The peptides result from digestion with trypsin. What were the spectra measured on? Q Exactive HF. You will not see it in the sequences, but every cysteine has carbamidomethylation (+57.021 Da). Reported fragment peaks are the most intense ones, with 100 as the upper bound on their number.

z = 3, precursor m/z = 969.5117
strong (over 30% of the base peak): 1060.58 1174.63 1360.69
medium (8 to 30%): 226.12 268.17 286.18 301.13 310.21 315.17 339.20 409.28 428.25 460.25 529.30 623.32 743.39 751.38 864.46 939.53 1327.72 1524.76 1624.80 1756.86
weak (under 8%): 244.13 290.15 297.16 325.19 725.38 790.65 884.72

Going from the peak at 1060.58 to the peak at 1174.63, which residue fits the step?
Delta = 114.05; match: asparagine (N) (residue mass 114.04).

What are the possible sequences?
1. AITAATDVPVLVMTYWNPVLQYGIDR, 99%

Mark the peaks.
226.12 int(TAA-H2O)
244.13 int(TAA)
268.17 b3-H2O
286.18 b3
290.15 y2
301.13 int(WN)
310.21 int(PVL)
339.20 b4-H2O
409.28 int(VPVL)
428.25 b5
460.25 y4
529.30 b6
623.32 y5
725.38 b8-H2O
743.39 b8
751.38 y6
864.46 y7
939.53 b10
1060.58 y9
1174.63 y10
1360.69 y11
1624.80 y13

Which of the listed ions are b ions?
b3, b5, b6, b8 and b10.

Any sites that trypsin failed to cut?
None present.

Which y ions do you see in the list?
y2, y4, y5, y6, y7, y9, y10, y11 and y13.